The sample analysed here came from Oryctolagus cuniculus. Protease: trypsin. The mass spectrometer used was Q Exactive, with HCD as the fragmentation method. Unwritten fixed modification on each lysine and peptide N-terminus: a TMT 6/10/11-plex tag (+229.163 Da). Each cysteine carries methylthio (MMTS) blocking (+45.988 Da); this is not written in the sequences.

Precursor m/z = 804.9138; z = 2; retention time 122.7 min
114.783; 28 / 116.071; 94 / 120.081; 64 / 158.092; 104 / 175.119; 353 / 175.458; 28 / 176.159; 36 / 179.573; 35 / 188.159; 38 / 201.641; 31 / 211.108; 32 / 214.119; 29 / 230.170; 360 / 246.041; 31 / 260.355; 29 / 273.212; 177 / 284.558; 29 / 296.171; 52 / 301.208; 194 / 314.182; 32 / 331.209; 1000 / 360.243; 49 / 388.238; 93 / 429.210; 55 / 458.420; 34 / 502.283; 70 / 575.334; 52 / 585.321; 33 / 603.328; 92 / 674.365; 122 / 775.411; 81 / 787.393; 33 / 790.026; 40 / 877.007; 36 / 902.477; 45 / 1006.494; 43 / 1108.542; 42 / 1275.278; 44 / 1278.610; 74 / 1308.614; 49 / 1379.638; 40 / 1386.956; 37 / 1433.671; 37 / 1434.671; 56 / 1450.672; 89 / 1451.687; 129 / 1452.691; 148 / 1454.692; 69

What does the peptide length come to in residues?
A total of 13 residues.

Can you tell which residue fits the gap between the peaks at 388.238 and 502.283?
The gap is 114.045, which matches asparagine (N), residue mass 114.043.

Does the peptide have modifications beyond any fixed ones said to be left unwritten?
Nope.

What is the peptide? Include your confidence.
ASNTAEVNFDGVR [99%]

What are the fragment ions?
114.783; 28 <n/a> / 116.071; 94 <n/a> / 120.081; 64 <Imm-F> / 158.092; 104 <y1-NH3+> / 175.119; 353 <y1+> / 175.458; 28 <n/a> / 176.159; 36 <n/a> / 179.573; 35 <n/a> / 188.159; 38 <n/a> / 201.641; 31 <n/a> / 211.108; 32 <n/a> / 214.119; 29 <int. VN> / 230.170; 360 <cleaved tag> / 246.041; 31 <n/a> / 260.355; 29 <n/a> / 273.212; 177 <a1+> / 284.558; 29 <n/a> / 296.171; 52 <n/a> / 301.208; 194 <b1+> / 314.182; 32 <y3-NH3+> / 331.209; 1000 <y3+> / 360.243; 49 <a2+> / 388.238; 93 <b2+> / 429.210; 55 <y4-NH3+> / 458.420; 34 <n/a> / 502.283; 70 <b3+> / 575.334; 52 <a4+> / 585.321; 33 <b4-H2O+> / 603.328; 92 <b4+> / 674.365; 122 <b5+> / 775.411; 81 <n/a> / 787.393; 33 <n/a> / 790.026; 40 <n/a> / 877.007; 36 <n/a> / 902.477; 45 <b7+> / 1006.494; 43 <y9+> / 1108.542; 42 <n/a> / 1275.278; 44 <n/a> / 1278.610; 74 <b10+> / 1308.614; 49 <y12+> / 1379.638; 40 <n/a> / 1386.956; 37 <n/a> / 1433.671; 37 <n/a> / 1434.671; 56 <n/a> / 1450.672; 89 <n/a> / 1451.687; 129 <n/a> / 1452.691; 148 <n/a> / 1454.692; 69 <n/a>